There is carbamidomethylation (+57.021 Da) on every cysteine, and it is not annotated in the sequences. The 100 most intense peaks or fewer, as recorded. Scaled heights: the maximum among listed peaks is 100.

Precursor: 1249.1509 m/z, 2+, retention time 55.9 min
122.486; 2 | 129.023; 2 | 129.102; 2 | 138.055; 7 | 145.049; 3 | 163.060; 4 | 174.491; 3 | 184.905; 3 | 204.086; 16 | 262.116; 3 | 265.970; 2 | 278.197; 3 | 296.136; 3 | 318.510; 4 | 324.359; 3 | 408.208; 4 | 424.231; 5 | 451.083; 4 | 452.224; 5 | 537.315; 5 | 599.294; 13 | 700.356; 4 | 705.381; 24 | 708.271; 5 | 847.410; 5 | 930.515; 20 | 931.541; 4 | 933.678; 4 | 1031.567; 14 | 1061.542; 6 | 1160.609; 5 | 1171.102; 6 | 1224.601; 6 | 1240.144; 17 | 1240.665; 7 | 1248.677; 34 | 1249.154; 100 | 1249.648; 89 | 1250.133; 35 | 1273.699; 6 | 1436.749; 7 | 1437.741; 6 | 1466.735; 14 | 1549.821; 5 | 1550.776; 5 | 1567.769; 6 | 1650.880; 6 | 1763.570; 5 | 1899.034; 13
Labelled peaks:
m/z 129.102: a2
m/z 296.136: int(TGH)
m/z 408.208: y4
m/z 424.231: a5
m/z 452.224: b5
m/z 599.294: b6
m/z 705.381: y7
m/z 847.410: b8
m/z 930.515: y9
m/z 1031.567: y10
m/z 1061.542: b10
m/z 1160.609: y11
m/z 1171.102: y21^2
m/z 1224.601: b11
m/z 1240.144: parent-H2O^2
m/z 1249.154: parent^2
m/z 1249.648: parent^2 isotope
m/z 1273.699: y12
m/z 1436.749: y13
m/z 1437.741: y13 isotope
m/z 1466.735: b13
m/z 1549.821: y14
m/z 1567.769: b14
m/z 1650.880: y15
m/z 1899.034: y17
Top candidate: GVTGHFTFTLYLETPKPSISSSK
Chance of being right: 99%
Alternative assignments: none found
Explained intensity: 70% | Source protein: Pregnancy-specific beta-1-glycoprotein 8 (PSG8, Q9UQ74) | Protein positions: 133-155 | Species: Homo sapiens | Neutral mass: 2496.287 Da

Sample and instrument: Source organism: Homo sapiens. Digested with trypsin. Fragmentation by HCD.